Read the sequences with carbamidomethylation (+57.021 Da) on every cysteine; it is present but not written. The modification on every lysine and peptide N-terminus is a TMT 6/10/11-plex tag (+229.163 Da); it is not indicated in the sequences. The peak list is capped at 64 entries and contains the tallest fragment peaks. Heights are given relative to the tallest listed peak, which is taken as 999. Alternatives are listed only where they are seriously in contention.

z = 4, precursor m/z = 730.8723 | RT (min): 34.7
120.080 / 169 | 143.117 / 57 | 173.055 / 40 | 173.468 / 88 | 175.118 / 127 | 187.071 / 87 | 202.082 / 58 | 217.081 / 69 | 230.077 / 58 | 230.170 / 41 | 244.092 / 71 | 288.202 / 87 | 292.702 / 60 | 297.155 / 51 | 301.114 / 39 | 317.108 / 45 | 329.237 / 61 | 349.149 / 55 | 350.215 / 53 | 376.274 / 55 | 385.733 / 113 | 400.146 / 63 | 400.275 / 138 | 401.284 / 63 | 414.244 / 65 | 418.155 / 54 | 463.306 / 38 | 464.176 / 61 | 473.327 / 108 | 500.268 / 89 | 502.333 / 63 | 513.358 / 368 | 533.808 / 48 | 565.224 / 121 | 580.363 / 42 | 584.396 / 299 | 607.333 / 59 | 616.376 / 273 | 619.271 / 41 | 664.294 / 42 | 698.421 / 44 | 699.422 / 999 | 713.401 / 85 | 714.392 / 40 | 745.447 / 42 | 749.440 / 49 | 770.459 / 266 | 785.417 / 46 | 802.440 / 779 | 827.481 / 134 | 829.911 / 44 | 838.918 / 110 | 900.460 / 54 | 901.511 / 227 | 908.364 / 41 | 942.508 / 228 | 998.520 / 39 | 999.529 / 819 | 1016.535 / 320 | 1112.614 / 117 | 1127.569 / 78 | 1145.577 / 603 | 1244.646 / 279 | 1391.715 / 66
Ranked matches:
1. VALADAGDGITDSNFVEDVADNTILR, 99%
Modifications: only the fixed ones; Chemical formula: C122[13C]4H203N32[15N]O46; Calculated mass: 2919.4665 Da; Intensity explained: 81%; Bonds covered: 21 of 25; Stretches of unproven order: T11-N14, A20-D21
Interpreted peaks:
699.422 → b5
999.529 → b9
802.440 → y7
1145.577 → y10
513.358 → b3
1016.535 → y9
584.396 → b4
1244.646 → y11
616.376 → y5
770.459 → b6
942.508 → b8
901.511 → y8
120.080 → imm(F)
400.275 → b2
827.481 → b7
175.118 → y1
1112.614 → b10
187.071 → AD internal
288.202 → y2
1127.569 → y10-18
244.092 → DAG internal
217.081 → TD internal
1391.715 → y12
401.284 → y3
502.333 → y4
464.176 → DSNF internal
329.237 → b1
202.082 → SN internal
230.077 → DN internal
349.149 → SNF internal
418.155 → TDSN internal
785.417 → y7-17
317.108 → DSN internal
230.170 → whole tag
173.055 → GD internal
301.114 → ADN internal
998.520 → y9-18

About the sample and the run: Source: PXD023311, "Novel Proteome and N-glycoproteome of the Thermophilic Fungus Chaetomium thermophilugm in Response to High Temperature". Sample source (organism): Thermochaetoides thermophila. Conditions of this sample: strain: CGMCC 3.17990; material: mycelium; medium: CCM medium; time: 3 days growth; temperature: 30, 50 and 55 °C mixed in one TMT set; fraction: 7. The protein sample was treated with trypsin for digestion. Fragment spectra were generated by HCD and measured on Q Exactive Plus.